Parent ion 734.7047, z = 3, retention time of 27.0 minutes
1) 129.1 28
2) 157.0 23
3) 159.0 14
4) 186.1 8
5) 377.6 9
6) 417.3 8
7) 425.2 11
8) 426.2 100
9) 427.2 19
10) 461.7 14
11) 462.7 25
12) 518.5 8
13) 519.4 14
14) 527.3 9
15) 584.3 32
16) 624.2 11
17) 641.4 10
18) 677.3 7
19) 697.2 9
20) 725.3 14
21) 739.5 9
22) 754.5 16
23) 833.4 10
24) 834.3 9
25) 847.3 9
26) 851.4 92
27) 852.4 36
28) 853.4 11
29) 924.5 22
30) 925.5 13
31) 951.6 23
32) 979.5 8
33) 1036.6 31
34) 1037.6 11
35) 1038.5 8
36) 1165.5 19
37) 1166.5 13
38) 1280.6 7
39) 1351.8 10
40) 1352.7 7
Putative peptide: DGKPQAQAQLEGGAPGLGGHGTR (prob. 99%)
Modified residues: none | Chemical formula: C91H148N32O32 | Calculated monoisotopic mass: 2201.0937 Da | Precursor error: -0.7 ppm | Matched intensity: 75% | Backbone bonds with an ion: 13 of 22 | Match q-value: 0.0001
Annotation: y8++ at 377.6, y9-H2O++ at 417.3, y9++ at 426.2, y10++ at 461.7, b9++ at 462.7, y12++ at 518.5, y5 at 527.3, y6 at 584.3, b20+++ at 624.2, y7 at 697.2, b7 at 725.3, y16++ at 739.5, y8 at 754.5, y9-H2O at 833.4, y9 at 851.4, y9 isotope at 852.4, b9 at 924.5, b9 isotope at 925.5, y20++ at 951.6, y11 at 979.5, y12 at 1036.6, y13 at 1165.5, y13 isotope at 1166.5, b13 at 1280.6, b14 at 1351.8, b14 isotope at 1352.7

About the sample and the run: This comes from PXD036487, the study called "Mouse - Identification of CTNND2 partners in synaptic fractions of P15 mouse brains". The sample under study is from Mus musculus. The sample: strain: Swiss; material: brain synaptic membrane fraction; time: postnatal day 15. Protein cleavage by trypsin. For these measurements the instrument was Orbitrap Fusion and fragmentation was done by HCD. Low-resolution MS/MS; allow 0.5 m/z on fragment masses.